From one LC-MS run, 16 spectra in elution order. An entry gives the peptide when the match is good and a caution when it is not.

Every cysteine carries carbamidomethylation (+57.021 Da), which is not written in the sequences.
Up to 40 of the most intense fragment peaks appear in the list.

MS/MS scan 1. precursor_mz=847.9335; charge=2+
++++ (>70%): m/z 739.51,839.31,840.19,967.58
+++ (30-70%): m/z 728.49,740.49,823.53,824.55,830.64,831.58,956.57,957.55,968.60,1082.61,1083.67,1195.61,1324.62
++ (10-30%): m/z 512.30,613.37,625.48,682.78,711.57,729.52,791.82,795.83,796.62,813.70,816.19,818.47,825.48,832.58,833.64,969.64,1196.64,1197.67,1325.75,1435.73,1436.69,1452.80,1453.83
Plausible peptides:
* NKQELDIN[+0.9840]NITTYK 95%
* NKQELDINN[+0.9840]ITTYK 5%
Positional isomers that this scan does not fully resolve.
Elemental formula: C73H119N19O27
Peak labels, taking the likeliest candidate: 839.31 prec-H2O++ | 739.51 y6+ | 967.58 y8+ | 956.57 b8+ | 728.49 b6+ | 1082.61 y9+ | 1324.62 y11+ | 1195.61 y10+ | 957.55 b8+ isotope | 968.60 y8+ isotope | 740.49 y6+ isotope | 1083.67 y9+ isotope | 823.53 b7-H2O+ | 1435.73 y12-NH3+ | 729.52 b6+ isotope | 613.37 b5+ | 512.30 y4+ | 1196.64 y10+ isotope | 1452.80 y12+ | 1453.83 y12+ isotope | 1325.75 y11+ isotope | 625.48 y5+ | 1436.69 y12-NH3+ isotope

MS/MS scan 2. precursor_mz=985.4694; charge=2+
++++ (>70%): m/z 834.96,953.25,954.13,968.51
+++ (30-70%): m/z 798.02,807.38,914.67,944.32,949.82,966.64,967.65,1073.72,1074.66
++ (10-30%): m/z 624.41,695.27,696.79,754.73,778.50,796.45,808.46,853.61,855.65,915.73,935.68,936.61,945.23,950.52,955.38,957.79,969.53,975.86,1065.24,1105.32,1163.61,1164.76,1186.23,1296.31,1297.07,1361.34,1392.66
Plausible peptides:
* LFDSN[+0.9840]NDGKLELTEM[+15.9949]AR 65%
* something else 35%
Peak labels: 798.02 y14++ | 807.38 b7+ | 696.79 y12++ | 1163.61 y10+ | 808.46 b7+ isotope | 1164.76 y10+ isotope | 1392.66 y12+ | 855.65 y15++

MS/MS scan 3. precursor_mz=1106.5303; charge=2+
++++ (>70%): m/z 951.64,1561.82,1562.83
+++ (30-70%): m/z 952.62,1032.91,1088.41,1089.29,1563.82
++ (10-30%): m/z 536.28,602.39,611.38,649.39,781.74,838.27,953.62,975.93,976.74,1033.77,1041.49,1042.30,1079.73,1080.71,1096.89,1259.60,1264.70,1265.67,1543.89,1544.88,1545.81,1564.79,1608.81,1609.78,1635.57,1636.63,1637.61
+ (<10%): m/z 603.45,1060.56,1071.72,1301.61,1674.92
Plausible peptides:
* CVFELPAENAKPHDVEIN[+0.9840]K selected as M+1 85%
* CVFELPAEN[+0.9840]AKPHDVEINK selected as M+1 5%
Elemental formula: C97H151N25O32S
Peak labels, taking the likeliest candidate: 1562.83 y14+ | 1563.82 y14+ isotope | 1032.91 b18++ | 1608.81 b14+ | 1096.89 prec-H2O++ | 1609.78 b14+ isotope | 1544.88 y14-H2O+ | 536.28 b4+ | 1545.81 y14-H2O+ isotope | 649.39 b5+ | 1259.60 b11+ | 1060.56 b9+

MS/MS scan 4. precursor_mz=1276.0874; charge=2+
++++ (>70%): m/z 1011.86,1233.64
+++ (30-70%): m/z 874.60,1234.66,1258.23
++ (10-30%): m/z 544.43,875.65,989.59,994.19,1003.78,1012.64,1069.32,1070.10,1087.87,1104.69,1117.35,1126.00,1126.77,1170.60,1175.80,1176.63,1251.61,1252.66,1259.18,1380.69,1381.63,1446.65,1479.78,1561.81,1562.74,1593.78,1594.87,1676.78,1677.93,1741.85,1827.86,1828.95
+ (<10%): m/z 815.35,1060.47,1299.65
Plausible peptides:
* SIVN[+0.9840]NGHSFNVEFDDSQDNAVLK selected as M+1 80%
* something else 20%
Peak labels: 1233.64 y11-H2O+ | 1011.86 y18++ | 1234.66 y11-H2O+ isotope | 874.60 y8+ | 1380.69 y12+ | 1676.78 b15+ | 1170.60 b11+ | 989.59 y9+ | 875.65 y8+ isotope | 1251.61 y11+ | 1175.80 y21++ | 1381.63 y12+ isotope | 1828.95 y16+ isotope | 1827.86 y16+ | 1677.93 b15+ isotope | 1104.69 y10+ | 1561.81 b14+ | 1562.74 b14+ isotope | 1594.87 y14+ isotope | 1479.78 y13+ | 1593.78 y14+ | 1126.00 y20++ | 544.43 y5+ | 1446.65 b13+ | 1299.65 b12+

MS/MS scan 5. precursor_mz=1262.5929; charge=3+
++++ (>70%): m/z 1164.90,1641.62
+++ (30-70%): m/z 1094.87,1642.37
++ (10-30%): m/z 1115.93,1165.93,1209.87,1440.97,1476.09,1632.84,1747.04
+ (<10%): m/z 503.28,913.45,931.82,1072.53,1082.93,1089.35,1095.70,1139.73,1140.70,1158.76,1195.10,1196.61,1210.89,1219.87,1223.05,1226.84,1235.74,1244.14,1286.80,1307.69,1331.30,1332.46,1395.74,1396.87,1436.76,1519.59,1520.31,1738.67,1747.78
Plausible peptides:
* YEPIPFSASMN[+0.9840]ESTPTGITDHIAQGPEPNLEESPK selected as M+1 90%
Elemental formula: C165H250N40O60S
Peak labels: 1641.62 y31++ | 1164.90 y33+++ | 1094.87 y31+++ | 1632.84 y31-H2O++ | 1747.04 y33++ | 1115.93 y21++ | 1209.87 y23++ | 1440.97 y27++ | 1476.09 y28++ or b28-H2O++ | 1519.59 y29++ | 1196.61 y11+ | 1307.69 y12-NH3+ | 913.45 y8+ | 503.28 b4+ | 1395.74 y13+

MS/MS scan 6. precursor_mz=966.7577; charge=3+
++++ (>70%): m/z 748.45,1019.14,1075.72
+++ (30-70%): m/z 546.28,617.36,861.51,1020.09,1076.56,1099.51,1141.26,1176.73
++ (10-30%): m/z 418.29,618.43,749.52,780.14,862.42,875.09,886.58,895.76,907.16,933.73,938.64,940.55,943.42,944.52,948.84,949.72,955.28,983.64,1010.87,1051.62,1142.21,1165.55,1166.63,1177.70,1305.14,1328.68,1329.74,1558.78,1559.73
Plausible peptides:
* QEPLGSDSEGVN[+0.9840]CLAYDEAIMAQQDR selected as M+1 75%
* Q[+0.9840]EPLGSDSEGVNCLAYDEAIMAQQDR selected as M+1 10%
* something else 15%
Peak labels, taking the likeliest candidate: 1075.72 b20++ | 748.45 y6+ | 1019.14 b19++ | 617.36 y5+ | 1141.26 b21++ | 1176.73 b22++ or y10+ | 546.28 y4+ | 1099.51 b11+ | 861.51 y7+ | 749.52 y6+ isotope | 618.43 y5+ isotope | 943.42 b9+ | 1559.73 b15+ isotope | 780.14 b15++ | 940.55 y16-H2O++ | 862.42 y7+ isotope | 1558.78 b15+ | 949.72 y16++ | 983.64 b18++ | 418.29 y3+ | 944.52 b9+ isotope

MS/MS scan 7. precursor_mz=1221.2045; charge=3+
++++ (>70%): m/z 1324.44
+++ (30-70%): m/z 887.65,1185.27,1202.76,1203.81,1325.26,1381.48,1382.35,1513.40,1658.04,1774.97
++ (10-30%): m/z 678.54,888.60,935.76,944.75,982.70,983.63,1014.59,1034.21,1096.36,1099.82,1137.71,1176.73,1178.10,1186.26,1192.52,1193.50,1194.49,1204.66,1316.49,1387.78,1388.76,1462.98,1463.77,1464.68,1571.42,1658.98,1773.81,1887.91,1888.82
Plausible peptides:
* CWSSDTYNPVPGVMHGVPSSN[+0.9840]NYQ[+0.9840]GGFGTTLMAK 25%
* CWSSDTYNPVPGVMHGVPSSN[+0.9840]N[+0.9840]YQGGFGTTLMAK 20%
* CWSSDTYNPVPGVMHGVPSSNN[+0.9840]YQ[+0.9840]GGFGTTLMAK 5%
* CWSSDTYN[+0.9840]PVPGVMHGVPSSN[+0.9840]NYQGGFGTTLMAK 5%
* something else 45%
Positional isomers that this scan does not fully resolve.
Peak labels, taking the likeliest candidate: 1324.44 y26++ | 1381.48 y27++ | 1774.97 y17+ | 1193.50 b10-NH3+ | 1571.42 y30++ | 1178.10 y23++ | 1887.91 b17+ | 1192.52 b10-H2O+ | 1194.49 b10-NH3+ isotope | 1014.59 b8+ | 1388.76 y13+ | 1888.82 b17+ isotope | 944.75 b17++ | 1137.71 b21++ | 935.76 b17-H2O++ | 982.70 y10+

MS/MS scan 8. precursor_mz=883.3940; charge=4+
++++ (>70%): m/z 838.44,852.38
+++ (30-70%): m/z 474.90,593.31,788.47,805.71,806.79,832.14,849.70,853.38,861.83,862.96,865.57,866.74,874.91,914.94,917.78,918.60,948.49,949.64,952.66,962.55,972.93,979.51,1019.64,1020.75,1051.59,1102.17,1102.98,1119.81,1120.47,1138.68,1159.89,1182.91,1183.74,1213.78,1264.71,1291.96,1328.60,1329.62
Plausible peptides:
* SIAEQAHELAYDPN[+0.9840]YMSPFAQFACDN[+0.9840]GLNVR 35%
* SIAEQAHELAYDPNYMSPFAQ[+0.9840]FACDN[+0.9840]GLNVR 25%
* SIAEQ[+0.9840]AHELAYDPNYMSPFAQFACDN[+0.9840]GLNVR 10%
* SIAEQAHELAYDPN[+0.9840]YMSPFAQFACDNGLN[+0.9840]VR 5%
* something else 25%
Positional isomers that this scan does not fully resolve.
Peak labels, taking the likeliest candidate: 852.38 b15++ | 948.49 y8+ | 788.47 y7+ | 1159.89 y20++ | 1019.64 y9+ | 1102.17 y19++ | 1328.60 b12+ | 1213.78 b11+ | 949.64 y8+ isotope | 979.51 b9+ | 1329.62 b12+ isotope

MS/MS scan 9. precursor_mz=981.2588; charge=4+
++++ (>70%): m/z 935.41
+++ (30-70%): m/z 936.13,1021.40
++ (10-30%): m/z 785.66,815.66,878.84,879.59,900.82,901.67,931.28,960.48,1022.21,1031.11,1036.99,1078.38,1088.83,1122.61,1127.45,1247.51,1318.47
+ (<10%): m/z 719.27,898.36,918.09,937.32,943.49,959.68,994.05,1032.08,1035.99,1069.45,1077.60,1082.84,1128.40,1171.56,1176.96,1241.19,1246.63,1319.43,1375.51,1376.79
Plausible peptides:
* ALPEFTGVQTQDPNAVVIGLAPEHFHYQLLNQAFR selected as M+1 30%
* ALPEFTGVQTQDPNAVVIGLAPEHFHYQLLN[+0.9840]QAFR 25%
* ALPEFTGVQTQDPNAVVIGLAPEHFHYQLLNQ[+0.9840]AFR 10%
* ALPEFTGVQTQDPNAVVIGLAPEHFHYQ[+0.9840]LLNQAFR 10%
* something else 25%
Peak labels, taking the likeliest candidate: 936.13 y15++ | 1021.40 y17++ | 1127.45 y19++ | 878.84 y23+++ | 815.66 b8+ | 1077.60 y18++ | 1246.63 y33+++ | 1176.96 y20++ or b32+++ | 943.49 b9+ | 1375.51 y24++

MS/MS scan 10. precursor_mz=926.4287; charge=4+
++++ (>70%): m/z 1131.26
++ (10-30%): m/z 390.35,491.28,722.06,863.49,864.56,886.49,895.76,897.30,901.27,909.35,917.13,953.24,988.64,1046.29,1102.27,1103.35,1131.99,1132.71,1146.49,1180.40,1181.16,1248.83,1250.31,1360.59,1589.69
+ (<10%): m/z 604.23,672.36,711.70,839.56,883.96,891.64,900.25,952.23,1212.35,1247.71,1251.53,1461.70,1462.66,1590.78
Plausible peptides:
* LHLDEDYPCSLVGNWN[+0.9840]TWYGEQDQAVHLWR 30%
* LHLDEDYPCSLVGNWNTWYGEQ[+0.9840]DQAVHLWR 20%
* LHLDEDYPCSLVGN[+0.9840]WNTWYGEQDQAVHLWR 20%
* LHLDEDYPCSLVGNWNTWYGEQDQ[+0.9840]AVHLWR 5%
* something else 25%
Positional isomers that this scan does not fully resolve.
Peak labels, taking the likeliest candidate: 1131.26 y18++ | 1180.40 y19++ | 1360.59 y22++ | 909.35 y7+ | 722.06 b12++ | 886.49 b7+ | 891.64 b15-H2O++ or y7-H2O+ | 672.36 b11++ | 900.25 b15++ | 1212.35 b10-H2O+ | 1461.70 b24++

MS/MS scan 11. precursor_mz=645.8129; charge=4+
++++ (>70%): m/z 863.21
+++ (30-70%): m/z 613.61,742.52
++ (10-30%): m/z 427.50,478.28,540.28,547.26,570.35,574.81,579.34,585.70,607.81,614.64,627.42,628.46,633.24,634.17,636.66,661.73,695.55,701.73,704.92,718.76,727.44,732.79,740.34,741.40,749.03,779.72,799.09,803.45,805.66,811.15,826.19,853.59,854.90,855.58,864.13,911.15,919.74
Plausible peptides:
* KADPQEAINCLNAAIDIYTDMGR selected as M+1 75%
* KADPQEAINCLN[+0.9840]AAIDIYTDMGR 10%
* something else 15%
Either deamidation, or the instrument picked a heavier isotope.
Peak labels, taking the likeliest candidate: 863.21 b16++ | 742.52 y6+ | 613.61 y11++ | 579.34 y5+ | 855.58 y7+ | 919.74 b17++ | 749.03 b14++ | 478.28 y4+ | 740.34 b7+ | 540.28 b5+ | 741.40 b7+ isotope | 427.50 b8++ | 805.66 b15++ | 853.59 b8+

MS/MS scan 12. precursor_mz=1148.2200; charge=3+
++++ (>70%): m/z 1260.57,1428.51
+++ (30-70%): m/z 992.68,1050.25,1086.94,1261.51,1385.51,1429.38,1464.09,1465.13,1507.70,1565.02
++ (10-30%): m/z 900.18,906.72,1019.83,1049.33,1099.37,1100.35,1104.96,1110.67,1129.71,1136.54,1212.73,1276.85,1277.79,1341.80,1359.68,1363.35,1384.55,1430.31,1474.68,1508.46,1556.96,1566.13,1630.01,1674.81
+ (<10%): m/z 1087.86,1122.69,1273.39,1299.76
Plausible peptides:
* LAENSASSEELLVAEVGISDYGDKLN[+0.9840]MELSEK selected as M+1 75%
* LAEN[+0.9840]SASSEELLVAEVGISDYGDKLN[+0.9840]MELSEK 15%
* something else 10%
Either deamidation, or the instrument picked a heavier isotope.
Peak labels, taking the likeliest candidate: 1428.51 y26++ | 1385.51 y25++ | 1086.94 y30+++ | 1565.02 y29++ | 1464.09 y27++ | 1050.25 y19++ | 1507.70 y28++ | 1474.68 b28-H2O++ | 1341.80 y24++ | 1212.73 y22++

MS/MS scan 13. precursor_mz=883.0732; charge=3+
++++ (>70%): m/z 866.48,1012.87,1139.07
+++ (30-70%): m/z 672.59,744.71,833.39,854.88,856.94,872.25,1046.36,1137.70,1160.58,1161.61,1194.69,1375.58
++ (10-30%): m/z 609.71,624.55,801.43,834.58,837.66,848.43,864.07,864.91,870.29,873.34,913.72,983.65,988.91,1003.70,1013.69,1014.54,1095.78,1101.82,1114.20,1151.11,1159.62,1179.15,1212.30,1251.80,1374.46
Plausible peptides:
* AFELYDQDGN[+0.9840]GYIDEN[+0.9840]ELDALLK 70%
* AFELYDQ[+0.9840]DGN[+0.9840]GYIDENELDALLK 10%
* something else 20%
Positional isomers that this scan does not fully resolve.
Peak labels, taking the likeliest candidate: 866.48 b15++ | 1012.87 y18++ | 1160.58 y10+ | 833.39 y15++ | 672.59 y6+ | 1161.61 y10+ isotope | 1194.69 b21++ | 744.71 b13++ | 1374.46 b12+ | 624.55 b5+ | 801.43 y7+ | 1003.70 y18-H2O++

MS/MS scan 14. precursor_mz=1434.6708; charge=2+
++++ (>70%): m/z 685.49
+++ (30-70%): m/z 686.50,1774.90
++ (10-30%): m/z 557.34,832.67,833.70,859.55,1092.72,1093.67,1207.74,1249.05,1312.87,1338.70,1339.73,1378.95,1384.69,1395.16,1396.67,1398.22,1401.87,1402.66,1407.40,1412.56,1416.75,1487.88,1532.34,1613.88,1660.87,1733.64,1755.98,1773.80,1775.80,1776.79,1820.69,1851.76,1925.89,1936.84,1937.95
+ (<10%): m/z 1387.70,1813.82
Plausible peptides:
* IEQLCSGAAYCQFMDM[+15.9949]LFPGSIALK selected as M+2 80%
* IEQLCSGAAYCQ[+0.9840]FMDM[+15.9949]LFPGSIALK selected as M+1 10%
* something else 10%
Either deamidation, or the instrument picked a heavier isotope.
Peak labels, taking the likeliest candidate: 685.49 y7+ | 1774.90 b15+ | 686.50 y7+ isotope | 1773.80 y15+ | 1937.95 y16+ isotope | 1936.84 y16+ | 859.55 b8+ | 1775.80 b15+ isotope | 1755.98 y15-H2O+ | 1093.67 b10+ | 832.67 y8+ | 1092.72 y10+ | 1339.73 y12+ isotope | 1613.88 y14+ | 1338.70 y12+ | 1312.87 y23++ | 1249.05 y22++ | 1207.74 y11+

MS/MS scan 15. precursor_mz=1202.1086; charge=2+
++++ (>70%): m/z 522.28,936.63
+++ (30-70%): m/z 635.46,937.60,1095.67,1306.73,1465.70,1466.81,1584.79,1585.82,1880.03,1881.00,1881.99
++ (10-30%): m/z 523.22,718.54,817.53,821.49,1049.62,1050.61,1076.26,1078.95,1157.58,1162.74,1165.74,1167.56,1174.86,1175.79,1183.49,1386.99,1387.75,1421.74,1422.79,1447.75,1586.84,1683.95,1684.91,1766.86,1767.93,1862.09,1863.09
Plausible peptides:
* VLFSGDVVYDGSLIDWLPYSR selected as M+2 99%
Elemental formula: C113H165N25O33
Peak labels: 522.28 y4+ | 936.63 y7+ | 1881.00 b17+ isotope | 1880.03 b17+ | 937.60 y7+ isotope | 1584.79 y13+ | 635.46 y5+ | 1585.82 y13+ isotope | 1465.70 b14+ | 1095.67 b10+ | 1306.73 y11+ | 1466.81 b14+ isotope | 1049.62 y8+ | 523.22 y4+ isotope | 1862.09 b17-H2O+ | 1683.95 y14+ | 1421.74 y12+ | 1050.61 y8+ isotope | 1863.09 b17-H2O+ isotope | 1684.91 y14+ isotope | 821.49 y6+ | 1162.74 y9+ | 1422.79 y12+ isotope | 1766.86 b16+ | 1767.93 b16+ isotope | 817.53 b8+ | 718.54 b7+ | 1447.75 b14-H2O+

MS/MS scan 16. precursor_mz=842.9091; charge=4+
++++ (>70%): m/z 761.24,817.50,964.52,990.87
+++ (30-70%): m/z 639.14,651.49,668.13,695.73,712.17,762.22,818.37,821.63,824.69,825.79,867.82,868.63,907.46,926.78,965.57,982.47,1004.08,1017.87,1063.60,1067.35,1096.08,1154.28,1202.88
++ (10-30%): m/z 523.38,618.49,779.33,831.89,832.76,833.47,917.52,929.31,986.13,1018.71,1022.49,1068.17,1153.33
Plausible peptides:
* SALQ[+0.9840]AIGVEAHQAIMIGDDIVGDVGGAQQCGMR 30%
* SALQAIGVEAHQ[+0.9840]AIMIGDDIVGDVGGAQQCGMR 25%
* SALQAIGVEAHQAIMIGDDIVGDVGGAQQCGMR selected as M+1 25%
* something else 20%
Peak labels, taking the likeliest candidate: 964.52 y9+ | 867.82 y17++ | 651.49 y5+ | 907.46 y8+ | 1063.60 y10+ | 965.57 y9+ isotope | 668.13 y13++ | 1096.08 b22++ | 523.38 y4+ | 779.33 y6+ | 833.47 y7-NH3+ | 618.49 y12++

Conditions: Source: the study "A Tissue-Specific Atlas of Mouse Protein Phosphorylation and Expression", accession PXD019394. Sample origin: Mus musculus. Part of a tissue atlas of mouse protein expression and phosphorylation across nine tissues. These runs hold brain protein expression profiled by GeLC-MS, with 12 gel slices, and testis phosphoproteome profiled by SCX fractionation and IMAC enrichment, with 12 fractions each injected twice. Sample conditions: run type: fraction series; material: brain; extract: whole proteome, in-gel tryptic digest; fraction: 10. Digestion was done with trypsin. Peptides were fragmented with CID and the spectra were recorded on LTQ Orbitrap. Expect fragment mass errors of up to 0.5 m/z.